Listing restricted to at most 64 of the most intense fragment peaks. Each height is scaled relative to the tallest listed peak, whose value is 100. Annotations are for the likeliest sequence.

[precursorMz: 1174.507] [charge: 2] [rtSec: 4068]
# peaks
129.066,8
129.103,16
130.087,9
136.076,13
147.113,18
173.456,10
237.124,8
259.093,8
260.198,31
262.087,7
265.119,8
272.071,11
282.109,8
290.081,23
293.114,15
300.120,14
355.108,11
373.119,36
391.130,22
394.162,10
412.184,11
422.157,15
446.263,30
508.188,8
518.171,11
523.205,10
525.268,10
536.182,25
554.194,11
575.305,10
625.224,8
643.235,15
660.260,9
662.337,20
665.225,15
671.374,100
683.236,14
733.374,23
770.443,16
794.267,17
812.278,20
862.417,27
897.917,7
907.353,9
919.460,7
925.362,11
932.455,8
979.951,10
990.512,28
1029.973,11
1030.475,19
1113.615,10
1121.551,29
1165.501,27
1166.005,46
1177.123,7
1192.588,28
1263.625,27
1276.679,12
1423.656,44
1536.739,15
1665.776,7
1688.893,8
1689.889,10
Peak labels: 1166.01 -> parent-NH3^2+ | 1423.66 -> y13 | 373.12 -> b3-H2O | 260.20 -> y2 | 446.26 -> y4 | 1121.55 -> y10 | 990.51 -> y9 | 1192.59 -> y11 | 862.42 -> y8 | 1165.50 -> parent-H2O^2+ | 1263.63 -> y12 | 536.18 -> b4-H2O | 290.08 -> b2 | 733.37 -> y7 | 391.13 -> b3 | 662.34 -> y6 | 812.28 -> b6 | 1030.48 -> y18^2+ iso1 | 147.11 -> y1 | 794.27 -> b6-H2O | 129.10 -> y1-H2O | 293.11 -> internal YE | 422.16 -> internal YEE | 665.23 -> b5-H2O | 1536.74 -> y14 | 683.24 -> b5 | 136.08 -> imm. Y | 554.19 -> b4 | 1029.97 -> y18^2+ | 272.07 -> b2-H2O | 925.36 -> b7 | 575.31 -> y5 | 523.21 -> internal TYEE | 394.16 -> internal TYE | 130.09 -> y1-NH3 | 907.35 -> b7-H2O | 259.09 -> internal EE | 237.12 -> internal TY-CO | 265.12 -> internal TY | 897.92 -> y16^2+ | 1665.78 -> y15 | 262.09 -> a2
Match: EC[+57.0215]TYEEIC[+57.0215]AAMKEASEGELK
Probability correct: 0.99
Elemental formula: C96H154N24O38S3 | Monoisotopic mass: 2347.0018 Da | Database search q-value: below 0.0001 | Order taken from the database: E1-C2, G17-E18

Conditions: Sample conditions: organism: mouse cecal microbiota; treatment: 100% U-13C glucose labelling; medium: deoxygenated M9 medium with 0.3 g/L sodium thioglycolate; setting: anaerobic incubation. The digestion used trypsin. Spectra were acquired by HCD fragmentation; the instrument was Orbitrap Fusion Lumos.